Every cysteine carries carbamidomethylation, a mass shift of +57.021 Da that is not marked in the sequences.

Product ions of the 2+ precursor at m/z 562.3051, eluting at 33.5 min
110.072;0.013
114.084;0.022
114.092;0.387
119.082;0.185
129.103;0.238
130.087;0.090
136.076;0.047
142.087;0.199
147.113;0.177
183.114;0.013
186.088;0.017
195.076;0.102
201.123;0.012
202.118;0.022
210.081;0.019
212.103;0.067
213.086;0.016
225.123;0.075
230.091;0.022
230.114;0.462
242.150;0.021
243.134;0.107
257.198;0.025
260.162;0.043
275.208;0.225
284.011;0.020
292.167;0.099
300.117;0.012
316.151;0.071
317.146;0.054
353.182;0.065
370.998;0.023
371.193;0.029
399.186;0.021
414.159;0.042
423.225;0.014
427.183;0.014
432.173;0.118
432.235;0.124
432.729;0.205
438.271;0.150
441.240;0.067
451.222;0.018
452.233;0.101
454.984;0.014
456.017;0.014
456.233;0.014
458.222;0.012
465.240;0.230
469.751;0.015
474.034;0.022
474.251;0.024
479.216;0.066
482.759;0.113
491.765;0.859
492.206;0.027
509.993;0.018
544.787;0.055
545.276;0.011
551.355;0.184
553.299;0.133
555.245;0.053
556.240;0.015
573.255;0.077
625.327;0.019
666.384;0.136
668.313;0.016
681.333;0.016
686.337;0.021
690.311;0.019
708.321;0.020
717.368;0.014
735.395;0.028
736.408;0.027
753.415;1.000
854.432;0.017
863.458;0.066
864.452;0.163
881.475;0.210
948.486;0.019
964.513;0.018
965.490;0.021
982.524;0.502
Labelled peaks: {"114.09": "a1", "129.10": "y1-H2O", "130.09": "y1-NH3", "136.08": "imm. Y", "142.09": "b1", "147.11": "y1", "202.12": "int TQ-CO", "212.10": "int TQ-H2O", "225.12": "b2-H2O", "230.11": "int TQ", "243.13": "b2", "257.20": "y2-H2O", "275.21": "y2", "292.17": "int YK", "316.15": "int SDL", "317.15": "int TQS", "353.18": "b3-H2O", "371.19": "b3", "432.17": "int TQSD", "432.24": "y7-H2O++", "432.73": "y7-NH3++", "438.27": "y3", "441.24": "y7++", "458.22": "b4", "479.22": "int SDLY", "482.76": "y8-H2O++", "491.77": "y8++", "551.36": "y4", "553.30": "p-H2O++", "555.25": "b5-H2O", "573.26": "b5", "666.38": "y5", "686.34": "b6", "753.42": "y6", "863.46": "y7-H2O", "864.45": "y7-NH3", "881.48": "y7", "964.51": "y8-H2O", "965.49": "y8-NH3", "982.52": "y8"}
Interpretation: [Acetyl]-VTQSDLYKK, confident
Calculated mass: 1122.5921 Da
Share of listed intensity explained: 83%
Bond coverage: 8 of 8
Organism: Homo sapiens
Precursor neutral mass: 1122.596 Da
Residues the ladder does not order: none

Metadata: Material from Homo sapiens was analysed. The sample was digested using trypsin. Spectra were acquired by HCD fragmentation.